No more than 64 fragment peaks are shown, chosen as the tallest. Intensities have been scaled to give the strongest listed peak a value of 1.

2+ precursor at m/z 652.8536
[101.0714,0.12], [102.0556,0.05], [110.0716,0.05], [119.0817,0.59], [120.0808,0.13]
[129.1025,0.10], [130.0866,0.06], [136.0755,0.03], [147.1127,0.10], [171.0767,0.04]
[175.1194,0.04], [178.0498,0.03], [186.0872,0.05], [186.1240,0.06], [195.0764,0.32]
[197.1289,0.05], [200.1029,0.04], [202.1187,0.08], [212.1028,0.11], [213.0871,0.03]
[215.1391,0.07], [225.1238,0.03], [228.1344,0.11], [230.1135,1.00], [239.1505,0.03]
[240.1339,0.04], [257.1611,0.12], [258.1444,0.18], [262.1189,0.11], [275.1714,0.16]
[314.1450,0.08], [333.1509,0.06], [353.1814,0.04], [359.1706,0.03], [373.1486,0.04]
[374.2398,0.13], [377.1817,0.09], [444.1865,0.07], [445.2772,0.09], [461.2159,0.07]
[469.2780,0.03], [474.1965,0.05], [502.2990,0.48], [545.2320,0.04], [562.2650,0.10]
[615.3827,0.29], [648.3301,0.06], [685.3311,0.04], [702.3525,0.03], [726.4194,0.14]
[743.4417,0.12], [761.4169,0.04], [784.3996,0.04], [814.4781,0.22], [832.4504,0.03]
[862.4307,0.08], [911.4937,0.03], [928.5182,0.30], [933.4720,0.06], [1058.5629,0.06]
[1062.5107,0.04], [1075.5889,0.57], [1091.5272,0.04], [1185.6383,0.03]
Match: TQFNAQIGAVQK (confidence 99%)
Chemical formula: C57H93N17O18
Calculated mass: 1303.6884 Da
Error: +3.2 ppm
Matched intensity: 71%
Bonds covered: 10 of 11
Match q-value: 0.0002
Precursor neutral mass: 1303.693 Da
Marked peaks:
[101.0714,0.12] Q immonium, [102.0556,0.05] n/a, [110.0716,0.05] n/a, [119.0817,0.59] n/a, [120.0808,0.13] F immonium
[129.1025,0.10] y1-H2O, [130.0866,0.06] y1-NH3, [136.0755,0.03] n/a, [147.1127,0.10] y1, [171.0767,0.04] n/a
[175.1194,0.04] n/a, [178.0498,0.03] n/a, [186.0872,0.05] int NA, [186.1240,0.06] n/a, [195.0764,0.32] n/a
[197.1289,0.05] n/a, [200.1029,0.04] int AQ, [202.1187,0.08] a2, [212.1028,0.11] b2-H2O, [213.0871,0.03] b2-NH3
[215.1391,0.07] n/a, [225.1238,0.03] n/a, [228.1344,0.11] int VQ, [230.1135,1.00] b2, [239.1505,0.03] n/a
[240.1339,0.04] n/a, [257.1611,0.12] y2-H2O, [258.1444,0.18] y2-NH3, [262.1189,0.11] int FN, [275.1714,0.16] y2
[314.1450,0.08] int NAQ, [333.1509,0.06] n/a, [353.1814,0.04] n/a, [359.1706,0.03] b3-H2O, [373.1486,0.04] n/a
[374.2398,0.13] y3, [377.1817,0.09] b3, [444.1865,0.07] n/a, [445.2772,0.09] y4, [461.2159,0.07] int QFNA
[469.2780,0.03] n/a, [474.1965,0.05] b4-NH3, [502.2990,0.48] y5, [545.2320,0.04] b5-NH3, [562.2650,0.10] b5
[615.3827,0.29] y6, [648.3301,0.06] n/a, [685.3311,0.04] n/a, [702.3525,0.03] n/a, [726.4194,0.14] y7-NH3
[743.4417,0.12] y7, [761.4169,0.04] n/a, [784.3996,0.04] n/a, [814.4781,0.22] y8, [832.4504,0.03] n/a
[862.4307,0.08] n/a, [911.4937,0.03] y9-NH3, [928.5182,0.30] y9, [933.4720,0.06] n/a, [1058.5629,0.06] y10-NH3
[1062.5107,0.04] n/a, [1075.5889,0.57] y10, [1091.5272,0.04] n/a, [1185.6383,0.03] n/a

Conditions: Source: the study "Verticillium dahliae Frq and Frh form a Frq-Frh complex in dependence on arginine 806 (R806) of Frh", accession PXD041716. The biological material was derived from Verticillium dahliae JR2. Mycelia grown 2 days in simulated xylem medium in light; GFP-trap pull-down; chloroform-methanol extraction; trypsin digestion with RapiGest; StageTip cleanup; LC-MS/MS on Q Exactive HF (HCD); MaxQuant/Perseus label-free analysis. Experimental condition: strain: JR2; material: mycelium; medium: simulated xylem medium; time: 2 days; extract: GFP pull-down eluate. The digestion used trypsin. What were the spectra measured on? Q Exactive HF. Fragment peaks have been charge-reduced to 1+ wherever their charge could be determined.